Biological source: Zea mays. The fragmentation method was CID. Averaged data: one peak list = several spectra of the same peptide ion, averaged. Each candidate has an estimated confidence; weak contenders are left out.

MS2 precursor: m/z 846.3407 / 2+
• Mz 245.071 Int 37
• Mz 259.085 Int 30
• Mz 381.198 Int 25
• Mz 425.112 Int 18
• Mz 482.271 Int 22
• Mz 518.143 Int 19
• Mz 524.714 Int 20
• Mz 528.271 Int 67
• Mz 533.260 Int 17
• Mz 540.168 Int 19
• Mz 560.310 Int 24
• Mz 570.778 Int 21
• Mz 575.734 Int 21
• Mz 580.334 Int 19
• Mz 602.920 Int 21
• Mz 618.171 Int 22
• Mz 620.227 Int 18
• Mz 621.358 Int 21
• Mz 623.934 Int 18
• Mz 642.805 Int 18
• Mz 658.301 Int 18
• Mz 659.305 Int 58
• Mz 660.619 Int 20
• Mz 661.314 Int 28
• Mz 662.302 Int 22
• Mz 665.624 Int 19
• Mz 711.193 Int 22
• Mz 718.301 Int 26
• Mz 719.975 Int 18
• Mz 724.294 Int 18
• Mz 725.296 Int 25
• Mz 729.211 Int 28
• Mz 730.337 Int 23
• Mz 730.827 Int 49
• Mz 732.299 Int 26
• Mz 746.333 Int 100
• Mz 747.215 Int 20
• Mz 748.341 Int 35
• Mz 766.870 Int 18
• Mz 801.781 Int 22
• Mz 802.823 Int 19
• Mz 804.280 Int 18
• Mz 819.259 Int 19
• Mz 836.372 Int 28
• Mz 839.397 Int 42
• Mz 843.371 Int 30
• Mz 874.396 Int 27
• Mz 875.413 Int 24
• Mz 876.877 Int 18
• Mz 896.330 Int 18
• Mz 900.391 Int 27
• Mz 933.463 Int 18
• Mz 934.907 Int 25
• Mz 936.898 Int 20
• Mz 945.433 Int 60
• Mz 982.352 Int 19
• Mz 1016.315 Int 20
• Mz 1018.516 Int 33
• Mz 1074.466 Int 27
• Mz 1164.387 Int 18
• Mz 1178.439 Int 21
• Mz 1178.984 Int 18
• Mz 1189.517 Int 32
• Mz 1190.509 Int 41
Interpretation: DEEEDEAQSMFSFK
Estimated probability: 99%
Formula: C71H102N16O30S
Monoisotopic mass: 1690.6668 Da
Bonds covered: 9 of 13
What each peak is: {"b2": 245.071, "y3": 381.198, "y4": 528.271, "b5": 618.171, "y5": 659.305, "y12++": 724.294, "b6-H2O": 729.211, "y6": 746.333, "b6": 747.215, "y7": 874.396, "y7 isotope": 875.413, "y8": 945.433, "b9-NH3": 1016.315, "y9": 1074.466, "b10": 1164.387, "y10": 1189.517, "y10 isotope": 1190.509}